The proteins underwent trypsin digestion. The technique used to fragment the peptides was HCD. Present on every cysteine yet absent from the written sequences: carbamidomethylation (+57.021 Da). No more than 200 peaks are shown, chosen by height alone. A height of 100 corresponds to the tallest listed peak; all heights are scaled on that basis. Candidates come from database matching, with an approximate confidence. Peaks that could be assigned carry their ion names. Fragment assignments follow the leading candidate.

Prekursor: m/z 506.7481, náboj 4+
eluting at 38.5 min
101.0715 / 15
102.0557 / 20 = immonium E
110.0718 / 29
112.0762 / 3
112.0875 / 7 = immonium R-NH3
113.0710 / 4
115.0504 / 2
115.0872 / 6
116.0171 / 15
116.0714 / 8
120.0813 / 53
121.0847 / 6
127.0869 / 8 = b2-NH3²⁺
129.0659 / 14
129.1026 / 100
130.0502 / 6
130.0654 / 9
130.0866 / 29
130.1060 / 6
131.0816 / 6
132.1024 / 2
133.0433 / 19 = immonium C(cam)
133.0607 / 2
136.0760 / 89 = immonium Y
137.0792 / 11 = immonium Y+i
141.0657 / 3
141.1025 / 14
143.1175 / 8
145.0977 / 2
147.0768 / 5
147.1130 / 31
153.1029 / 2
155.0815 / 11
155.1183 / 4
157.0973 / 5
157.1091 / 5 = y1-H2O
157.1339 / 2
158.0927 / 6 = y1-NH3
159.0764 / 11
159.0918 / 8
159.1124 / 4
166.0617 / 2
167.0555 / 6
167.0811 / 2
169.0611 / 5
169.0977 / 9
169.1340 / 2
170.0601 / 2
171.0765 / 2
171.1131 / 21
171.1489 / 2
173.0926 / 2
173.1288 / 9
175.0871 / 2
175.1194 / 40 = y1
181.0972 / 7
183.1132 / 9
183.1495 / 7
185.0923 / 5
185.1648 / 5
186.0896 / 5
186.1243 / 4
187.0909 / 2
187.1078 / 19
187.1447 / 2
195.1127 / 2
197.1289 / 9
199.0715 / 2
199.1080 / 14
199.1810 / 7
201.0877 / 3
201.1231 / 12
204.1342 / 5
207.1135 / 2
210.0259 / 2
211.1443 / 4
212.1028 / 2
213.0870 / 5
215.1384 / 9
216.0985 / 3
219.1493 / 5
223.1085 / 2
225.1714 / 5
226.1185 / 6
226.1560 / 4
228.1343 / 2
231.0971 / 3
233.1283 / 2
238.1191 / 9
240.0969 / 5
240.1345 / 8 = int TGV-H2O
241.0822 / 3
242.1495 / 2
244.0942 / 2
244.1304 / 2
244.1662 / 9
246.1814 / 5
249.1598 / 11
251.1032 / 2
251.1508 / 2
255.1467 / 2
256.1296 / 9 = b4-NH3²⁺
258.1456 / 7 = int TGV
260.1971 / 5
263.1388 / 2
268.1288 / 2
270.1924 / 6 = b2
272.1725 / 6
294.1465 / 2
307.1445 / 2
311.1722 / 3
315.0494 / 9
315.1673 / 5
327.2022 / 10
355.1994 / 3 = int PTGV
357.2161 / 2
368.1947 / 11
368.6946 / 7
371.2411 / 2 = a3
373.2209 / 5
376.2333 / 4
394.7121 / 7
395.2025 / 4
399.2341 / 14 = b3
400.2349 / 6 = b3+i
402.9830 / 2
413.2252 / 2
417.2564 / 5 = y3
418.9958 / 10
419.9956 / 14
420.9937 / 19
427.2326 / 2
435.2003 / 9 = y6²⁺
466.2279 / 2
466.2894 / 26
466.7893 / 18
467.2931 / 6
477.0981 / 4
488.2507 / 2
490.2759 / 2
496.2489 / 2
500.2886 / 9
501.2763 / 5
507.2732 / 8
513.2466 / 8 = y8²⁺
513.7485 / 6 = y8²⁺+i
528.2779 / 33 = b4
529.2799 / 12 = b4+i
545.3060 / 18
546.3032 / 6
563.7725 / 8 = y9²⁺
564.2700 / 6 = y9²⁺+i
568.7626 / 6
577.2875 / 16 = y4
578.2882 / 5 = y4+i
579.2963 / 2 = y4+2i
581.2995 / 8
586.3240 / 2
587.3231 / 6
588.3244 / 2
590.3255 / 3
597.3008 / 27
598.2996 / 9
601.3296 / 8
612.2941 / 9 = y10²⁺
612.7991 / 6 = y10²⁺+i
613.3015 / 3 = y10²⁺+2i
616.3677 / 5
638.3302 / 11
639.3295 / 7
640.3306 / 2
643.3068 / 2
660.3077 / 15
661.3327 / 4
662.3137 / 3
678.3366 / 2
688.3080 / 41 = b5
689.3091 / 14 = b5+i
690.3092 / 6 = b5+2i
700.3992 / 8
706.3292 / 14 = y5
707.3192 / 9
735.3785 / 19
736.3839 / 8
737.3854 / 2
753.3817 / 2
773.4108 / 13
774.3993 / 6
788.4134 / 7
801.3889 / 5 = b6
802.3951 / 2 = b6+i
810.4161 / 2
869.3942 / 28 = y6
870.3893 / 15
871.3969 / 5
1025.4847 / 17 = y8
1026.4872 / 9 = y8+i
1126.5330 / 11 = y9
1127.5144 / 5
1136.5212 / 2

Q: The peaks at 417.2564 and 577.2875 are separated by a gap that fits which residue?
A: The separation is 160.0311, consistent with cysteine (C) with carbamidomethylation at residue mass 160.0306.

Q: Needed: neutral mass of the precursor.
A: Using (m/z − 1.00728) × 4, the mass is 2022.963 Da.

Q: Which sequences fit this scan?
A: RLEECLPTGVYECNKR (confidence 99%)

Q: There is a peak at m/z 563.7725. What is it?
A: m/z 563.7725 is identified as y9²⁺, representing the last 9 residues (TGVYECNKR), charge 2+.